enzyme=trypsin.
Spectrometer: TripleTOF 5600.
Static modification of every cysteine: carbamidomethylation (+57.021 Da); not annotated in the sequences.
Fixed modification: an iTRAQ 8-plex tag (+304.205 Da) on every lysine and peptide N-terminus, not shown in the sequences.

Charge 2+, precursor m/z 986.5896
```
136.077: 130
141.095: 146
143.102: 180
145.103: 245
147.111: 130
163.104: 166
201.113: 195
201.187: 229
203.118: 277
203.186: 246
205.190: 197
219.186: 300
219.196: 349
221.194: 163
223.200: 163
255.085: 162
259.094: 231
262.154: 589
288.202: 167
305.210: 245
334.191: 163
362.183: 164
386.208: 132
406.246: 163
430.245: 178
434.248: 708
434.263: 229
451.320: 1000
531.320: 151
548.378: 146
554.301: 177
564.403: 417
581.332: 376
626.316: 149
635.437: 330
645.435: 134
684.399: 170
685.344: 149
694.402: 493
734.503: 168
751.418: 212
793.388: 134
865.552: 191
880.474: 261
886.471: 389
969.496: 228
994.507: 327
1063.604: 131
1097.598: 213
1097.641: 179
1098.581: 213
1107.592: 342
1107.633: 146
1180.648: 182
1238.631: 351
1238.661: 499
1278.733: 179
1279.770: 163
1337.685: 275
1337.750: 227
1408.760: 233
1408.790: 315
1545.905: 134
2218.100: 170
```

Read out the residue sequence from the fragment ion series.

Neutral mass 1971.165 Da (precursor m/z 986.5896, 2+).

y ions in order from the C-terminus, measured from water plus a proton (19.018):
y1 451.320: +432.302 = K(+304.21)
y2 564.403: +113.083 = L/I
y3 635.437: +71.034 = A
y4 734.503: +99.066 = V
y5 865.552: +131.049 = M
y ion 1278.733: +413.181 = an unassigned stretch
Whole peptide (MH+) minus the last y ion: 693.44 = an unassigned stretch

b series, N-terminal end first, starting from the mass of a proton (1.007):
b1 434.263: +433.256 = E with the terminal +304.21
b2 581.332: +147.069 = F
b3 694.402: +113.070 = L/I
b4 751.418: +57.016 = G
b5 880.474: +129.056 = E
b6 994.507: +114.033 = N
b7 1107.592: +113.085 = L/I
b8 1238.631: +131.039 = M
b9 1337.685: +99.054 = V
The gap from the last b ion to the whole peptide (MH+, less water) is 616.48, which corresponds to an unassigned stretch

Record: peptide EFIGENLMVAIK, matched; mass 1971.132 Da, calculated. Caveat: nothing in these steps tells L from I.

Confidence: 99%
What each peak is:
y1	451.320
b3	694.402
y2	564.403
b2	581.332
b8	1238.631
b7	1107.592
y3	635.437
b6	994.507
b9	1337.685
b5	880.474
intact tag	305.210
b10	1408.760
b1	434.263
b4	751.418
y5	865.552
y9	1278.733
y4	734.503